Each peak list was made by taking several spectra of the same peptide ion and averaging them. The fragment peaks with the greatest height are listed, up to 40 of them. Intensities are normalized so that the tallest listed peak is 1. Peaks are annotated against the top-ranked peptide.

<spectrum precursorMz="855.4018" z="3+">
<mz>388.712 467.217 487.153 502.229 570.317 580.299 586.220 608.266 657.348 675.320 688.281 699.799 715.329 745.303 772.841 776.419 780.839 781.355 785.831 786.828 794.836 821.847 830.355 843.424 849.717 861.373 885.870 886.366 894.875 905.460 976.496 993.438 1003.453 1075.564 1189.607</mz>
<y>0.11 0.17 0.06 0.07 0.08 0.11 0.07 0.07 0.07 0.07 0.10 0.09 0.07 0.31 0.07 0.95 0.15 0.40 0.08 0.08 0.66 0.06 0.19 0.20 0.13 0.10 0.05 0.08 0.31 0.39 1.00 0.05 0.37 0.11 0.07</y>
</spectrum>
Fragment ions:
y3 +YER 467.217
y4 +I 580.299
y6 +PV 776.419
y6++ 388.712
y7 +E 905.460
y8 +A 976.496
y9 +V 1075.564
y10 +N 1189.607
y11++ +C(cam) 675.320
y13++ +PD 781.355
y14++ +C(cam) 861.373
b6 570.317
b7 +S 657.348
b8 +W 843.424
b9 +C(cam) 1003.453
b9++ 502.229
b11++ +PD 608.266
b12++ +C(cam) 688.281
b13++ +N 745.303
b14++ +V 794.836
b15++ +A 830.355
b16++ +E 894.875
y13-NH3++ 772.841
b14-H2O++ 785.831
b15-NH3++ 821.847
b16-H2O++ 885.870
b16-NH3++ 886.366
precursor-NH3+++ 849.717
int PDC(cam)N 487.153
int PDC(cam)NV 586.220
Sequences that fit: {"KPGSSLSWC(cam)PDC(cam)NVAEPVIYER": "99%"}
PTMs: carbamidomethylation on C9 and carbamidomethylation on C12 | Elemental formula: C111H170N30O36S2 | Calculated mass: 2563.1835 Da | Residues the ladder does not order: K1-L6, P10-D11, P17-V18, Y20-R22

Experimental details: The biological material was derived from Zea mays. Fragmentation technique: CID.